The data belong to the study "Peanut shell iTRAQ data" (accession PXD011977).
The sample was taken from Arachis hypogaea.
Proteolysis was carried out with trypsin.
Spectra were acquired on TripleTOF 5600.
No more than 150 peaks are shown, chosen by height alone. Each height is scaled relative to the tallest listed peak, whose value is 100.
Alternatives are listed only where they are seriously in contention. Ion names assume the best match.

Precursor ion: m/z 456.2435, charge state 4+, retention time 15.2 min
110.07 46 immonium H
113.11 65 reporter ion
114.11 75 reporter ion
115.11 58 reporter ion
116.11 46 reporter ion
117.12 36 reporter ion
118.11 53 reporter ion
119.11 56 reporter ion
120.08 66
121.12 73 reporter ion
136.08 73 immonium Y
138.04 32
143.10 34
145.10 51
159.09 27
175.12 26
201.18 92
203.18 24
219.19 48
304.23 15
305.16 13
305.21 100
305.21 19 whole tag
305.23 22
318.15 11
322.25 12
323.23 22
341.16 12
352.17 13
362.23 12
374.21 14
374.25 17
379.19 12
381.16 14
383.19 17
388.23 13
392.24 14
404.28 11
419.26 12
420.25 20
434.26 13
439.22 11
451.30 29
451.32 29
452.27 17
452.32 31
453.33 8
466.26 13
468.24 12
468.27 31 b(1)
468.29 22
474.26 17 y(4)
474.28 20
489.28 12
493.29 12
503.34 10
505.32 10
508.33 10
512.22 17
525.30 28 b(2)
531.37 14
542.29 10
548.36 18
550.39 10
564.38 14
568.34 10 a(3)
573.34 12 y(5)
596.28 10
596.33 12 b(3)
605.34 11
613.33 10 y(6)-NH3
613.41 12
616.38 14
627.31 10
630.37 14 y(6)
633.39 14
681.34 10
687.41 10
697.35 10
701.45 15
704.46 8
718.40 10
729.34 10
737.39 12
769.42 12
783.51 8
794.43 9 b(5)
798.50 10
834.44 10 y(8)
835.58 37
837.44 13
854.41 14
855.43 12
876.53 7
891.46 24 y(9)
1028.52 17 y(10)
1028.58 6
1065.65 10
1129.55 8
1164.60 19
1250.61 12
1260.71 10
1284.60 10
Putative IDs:
#1 [+304.2054]-YGAPTHGGFGVGLER (0.99)
Mods: an iTRAQ 8-plex tag on the N-terminus
Formula: C75[13C]7H124N23[15N]O23
Theoretical neutral mass: 1820.9476 Da
Explained intensity: 35%
Measured neutral mass: 1820.945 Da
Residues the ladder does not order: P4-T5, G8-F9, G12-R15